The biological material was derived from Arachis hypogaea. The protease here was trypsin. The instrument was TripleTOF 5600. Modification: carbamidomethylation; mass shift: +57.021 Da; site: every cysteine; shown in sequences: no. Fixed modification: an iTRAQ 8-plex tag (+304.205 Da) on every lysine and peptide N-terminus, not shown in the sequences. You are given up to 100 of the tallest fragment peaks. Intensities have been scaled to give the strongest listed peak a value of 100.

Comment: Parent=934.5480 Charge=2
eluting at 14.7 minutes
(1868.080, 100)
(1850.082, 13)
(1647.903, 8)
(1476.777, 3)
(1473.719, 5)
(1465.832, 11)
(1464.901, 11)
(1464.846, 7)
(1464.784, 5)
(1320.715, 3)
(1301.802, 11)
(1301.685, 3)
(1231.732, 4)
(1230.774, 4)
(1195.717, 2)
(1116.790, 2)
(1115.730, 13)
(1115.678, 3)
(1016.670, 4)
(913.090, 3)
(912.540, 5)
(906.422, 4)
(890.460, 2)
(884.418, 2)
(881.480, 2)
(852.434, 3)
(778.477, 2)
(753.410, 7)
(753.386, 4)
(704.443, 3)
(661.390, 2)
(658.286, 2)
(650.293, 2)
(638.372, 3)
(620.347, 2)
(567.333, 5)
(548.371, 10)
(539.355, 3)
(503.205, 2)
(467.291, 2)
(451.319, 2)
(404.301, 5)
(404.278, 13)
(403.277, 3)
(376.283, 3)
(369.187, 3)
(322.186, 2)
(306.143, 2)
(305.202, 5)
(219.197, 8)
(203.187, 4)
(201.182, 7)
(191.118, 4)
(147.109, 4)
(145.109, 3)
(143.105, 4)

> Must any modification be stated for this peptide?
Negative.

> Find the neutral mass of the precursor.
M = (m/z − 1.00728) × 2 = 1867.081 Da.

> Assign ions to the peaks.
451.319 = y1 +K; 548.371 = y2 +P; 1016.670 = y6; 1115.730 = y7 +V; 1301.802 = y9 +AD; 1464.846 = y10 +Y; 404.278 = b1 +V; 567.333 = b2 +Y; 638.372 = b3 +A; 753.410 = b4 +D; 376.283 = a1; 539.355 = a2

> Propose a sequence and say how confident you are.
  VYADVNVVRPK	very strong, 99%

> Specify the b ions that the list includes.
b1, b2, b3 and b4.

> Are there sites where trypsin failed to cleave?
No, none.

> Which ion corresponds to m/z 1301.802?
It is y9 at m/z 1301.802: the last 9 residues (ADVNVVRPK), charge 1+.